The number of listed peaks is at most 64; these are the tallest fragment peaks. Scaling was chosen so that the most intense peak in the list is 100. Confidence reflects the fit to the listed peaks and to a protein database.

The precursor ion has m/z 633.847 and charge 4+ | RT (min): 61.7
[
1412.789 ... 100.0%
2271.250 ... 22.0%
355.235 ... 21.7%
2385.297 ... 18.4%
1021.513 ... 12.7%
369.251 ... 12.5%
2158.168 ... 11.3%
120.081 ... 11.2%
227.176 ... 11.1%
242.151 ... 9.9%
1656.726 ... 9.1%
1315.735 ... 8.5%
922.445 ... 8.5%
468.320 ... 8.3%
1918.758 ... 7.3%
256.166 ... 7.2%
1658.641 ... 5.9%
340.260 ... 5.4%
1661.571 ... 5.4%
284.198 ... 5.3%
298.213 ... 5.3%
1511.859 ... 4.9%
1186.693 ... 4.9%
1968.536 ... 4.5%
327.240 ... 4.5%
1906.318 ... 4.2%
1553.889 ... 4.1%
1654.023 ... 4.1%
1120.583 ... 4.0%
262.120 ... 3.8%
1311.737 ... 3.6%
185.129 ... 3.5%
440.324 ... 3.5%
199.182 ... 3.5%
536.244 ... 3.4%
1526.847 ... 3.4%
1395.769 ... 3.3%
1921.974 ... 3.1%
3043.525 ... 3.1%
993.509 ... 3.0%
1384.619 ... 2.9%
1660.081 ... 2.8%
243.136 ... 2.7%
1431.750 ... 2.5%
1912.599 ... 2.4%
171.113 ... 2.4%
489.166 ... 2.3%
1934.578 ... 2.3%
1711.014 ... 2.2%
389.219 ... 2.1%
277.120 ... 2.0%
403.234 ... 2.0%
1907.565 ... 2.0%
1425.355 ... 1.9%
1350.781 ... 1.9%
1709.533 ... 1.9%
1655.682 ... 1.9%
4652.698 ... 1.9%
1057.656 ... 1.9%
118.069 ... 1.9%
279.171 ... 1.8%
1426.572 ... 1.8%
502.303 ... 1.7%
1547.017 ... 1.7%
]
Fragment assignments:
* 1057.656 = y9
* 1186.693 = y10
* 1315.735 = y11
* 1412.789 = y12
* 1511.859 = y13
* 2158.168 = y18
* 2271.250 = y19
* 2385.297 = y20
* 262.120 = b2
* 922.445 = b7
* 1021.513 = b8
* 1120.583 = b9
* 1395.769 = y12-NH3
* 171.113 = internal AV
* 185.129 = internal LA
* 199.182 = internal LL-CO
* 227.176 = internal LL
* 242.151 = internal QL
* 284.198 = internal LAV
* 298.213 = internal LLA
* 355.235 = internal QLL
* 120.081 = F immonium
Peptide matches:
1. FNIFRDEVVPEEQLLAVRRTT (confidence 0.90)
Modifications: none | Chemical formula: C113H182N32O34 | Explained intensity: 65% | Bond coverage: 9 of 20 | From protein: Chondroitin proteoglycan 8 (cpg-8, Q21175) | Species: Caenorhabditis elegans | Neutral mass: 2531.359 Da | Order taken from the database: F4-E7, Q13-T21

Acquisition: Taxon: Caenorhabditis elegans. Recorded for this sample: material: whole worms (adult hermaphrodites); time: day 2 adult; extract: acidified methanol, hexane delipidated, size-exclusion >700 Da, C18 desalted (endogenous peptides). Digestion: none; peptides measured without protease treatment. Data acquired on Q Exactive.